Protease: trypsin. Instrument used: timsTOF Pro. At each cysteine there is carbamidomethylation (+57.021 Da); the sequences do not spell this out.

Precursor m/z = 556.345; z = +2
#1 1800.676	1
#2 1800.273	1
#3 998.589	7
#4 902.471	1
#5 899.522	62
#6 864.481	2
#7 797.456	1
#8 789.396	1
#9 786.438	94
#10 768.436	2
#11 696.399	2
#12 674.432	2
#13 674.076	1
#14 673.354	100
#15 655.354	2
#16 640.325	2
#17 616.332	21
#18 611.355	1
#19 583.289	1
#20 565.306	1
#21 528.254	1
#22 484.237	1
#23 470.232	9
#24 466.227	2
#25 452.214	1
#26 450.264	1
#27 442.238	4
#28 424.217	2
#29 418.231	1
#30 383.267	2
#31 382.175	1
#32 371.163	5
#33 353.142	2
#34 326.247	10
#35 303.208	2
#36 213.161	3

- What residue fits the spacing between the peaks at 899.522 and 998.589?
  The gap equals 99.067 and corresponds to valine (V), which has a residue mass of 99.068.

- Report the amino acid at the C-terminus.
  K, lysine.

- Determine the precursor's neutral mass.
  (m/z − 1.00728) × 2 = 1110.675 Da.

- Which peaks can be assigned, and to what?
  y7 673.354 | y8 786.438 | y9 899.522 | y6 616.332 | b3 326.247 | y10 998.589 | b2 213.161 | int(VIIG) 383.267 | y4 418.231 | y9²⁺ 450.264

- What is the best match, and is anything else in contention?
  LVIIGPTDVGK
Chance of being right: 99%